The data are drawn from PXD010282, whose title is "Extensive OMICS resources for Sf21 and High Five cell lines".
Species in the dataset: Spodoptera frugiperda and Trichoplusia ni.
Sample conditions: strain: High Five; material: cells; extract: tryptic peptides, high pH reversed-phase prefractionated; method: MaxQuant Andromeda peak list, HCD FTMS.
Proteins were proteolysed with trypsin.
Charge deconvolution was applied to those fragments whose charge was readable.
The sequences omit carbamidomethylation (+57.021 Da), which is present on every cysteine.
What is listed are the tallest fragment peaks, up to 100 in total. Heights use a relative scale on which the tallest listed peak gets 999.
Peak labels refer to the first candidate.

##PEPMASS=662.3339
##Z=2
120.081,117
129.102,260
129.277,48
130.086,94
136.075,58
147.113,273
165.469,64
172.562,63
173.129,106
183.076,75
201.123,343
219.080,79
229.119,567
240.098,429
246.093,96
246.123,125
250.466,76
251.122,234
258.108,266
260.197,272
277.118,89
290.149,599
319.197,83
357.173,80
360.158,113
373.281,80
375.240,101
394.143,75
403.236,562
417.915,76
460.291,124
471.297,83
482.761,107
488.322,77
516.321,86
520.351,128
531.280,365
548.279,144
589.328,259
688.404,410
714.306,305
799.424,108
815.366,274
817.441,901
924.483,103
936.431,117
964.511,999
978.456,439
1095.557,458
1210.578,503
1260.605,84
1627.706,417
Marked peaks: 147.113 y1 +K, 460.291 y4 +QGK, 589.328 y5 +E, 688.404 y6 +V, 817.441 y7 +E, 964.511 y8 +F, 482.761 y8++, 1095.557 y9 +M, 548.279 y9++, 1210.578 y10 +D, 229.119 b2 +ID, 360.158 b3 +M, 129.102 y1-H2O, 130.086 y1-NH3, 799.424 y7-H2O, 201.123 a2, 240.098 internal EQ-H2O, 258.108 internal EQ, 277.118 internal FE, 394.143 internal DMF, 120.081 imm F
ID: IDMFEVEQGKK, almost certain, 99%
Modified residues: none; Matched intensity: 55%; Cleavages seen: 8 of 10; Protein: NADPH:adrenodoxin oxidoreductase, mitochondrial (LOC113492602, A0A7E5VCB2); Residues: 439-449; Taxon: Trichoplusia ni; Precursor neutral mass: 1322.653 Da